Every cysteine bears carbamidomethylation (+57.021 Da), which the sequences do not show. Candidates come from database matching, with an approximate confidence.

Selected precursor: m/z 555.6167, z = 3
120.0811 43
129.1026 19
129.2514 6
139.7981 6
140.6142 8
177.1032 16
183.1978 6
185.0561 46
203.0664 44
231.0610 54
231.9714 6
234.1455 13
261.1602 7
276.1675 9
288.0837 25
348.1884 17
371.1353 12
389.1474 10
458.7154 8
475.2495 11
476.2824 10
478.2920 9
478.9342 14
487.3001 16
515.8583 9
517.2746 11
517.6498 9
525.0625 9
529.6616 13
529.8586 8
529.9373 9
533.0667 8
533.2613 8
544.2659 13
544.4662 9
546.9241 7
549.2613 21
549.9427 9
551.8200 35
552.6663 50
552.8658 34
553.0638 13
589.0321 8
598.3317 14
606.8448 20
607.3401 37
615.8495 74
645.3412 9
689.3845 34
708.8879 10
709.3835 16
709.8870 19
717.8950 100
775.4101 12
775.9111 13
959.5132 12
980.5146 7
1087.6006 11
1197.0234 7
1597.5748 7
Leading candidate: DDGFQEVRNKKNSK - 99%
PTMs: none
Monoisotopic mass: 1663.8278 Da
Matched intensity: 59%
Cleavages seen: 9 of 13
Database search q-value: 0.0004
Taxon: Trichoplusia ni
Measured neutral mass: 1663.828 Da
Explained peaks: imm. F at 120.0811; y1-H2O at 129.1026; a2 at 203.0664; b2 at 231.0610; y2 at 234.1455; b3 at 288.0837; y3 at 348.1884; y4 at 476.2824; y8-H2O^2+ at 478.2920; y12^3+ at 478.9342; y8^2+ at 487.3001; y13^3+ at 517.2746; parent-NH3^3+ at 549.9427; y9^2+ at 551.8200; y10-H2O^2+ at 606.8448; y10-NH3^2+ at 607.3401; y10^2+ at 615.8495; y11^2+ at 689.3845; y12-H2O^2+ at 708.8879; y12-NH3^2+ at 709.3835; y12-NH3^2+ M+1 at 709.8870; y12^2+ at 717.8950; y13^2+ at 775.4101; y13^2+ M+1 at 775.9111

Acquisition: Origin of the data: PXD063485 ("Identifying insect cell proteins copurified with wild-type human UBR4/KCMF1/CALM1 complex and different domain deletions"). Source species: Trichoplusia ni. The sample: strain: High Five cells; material: purified recombinant human UBR4/KCMF1/CALM1 complex with copurified insect proteins; extract: HisTrap affinity and size-exclusion purification. Proteins were subjected to digestion with Asp-N. The instrument was Orbitrap Exploris 480, and the fragmentation method was HCD.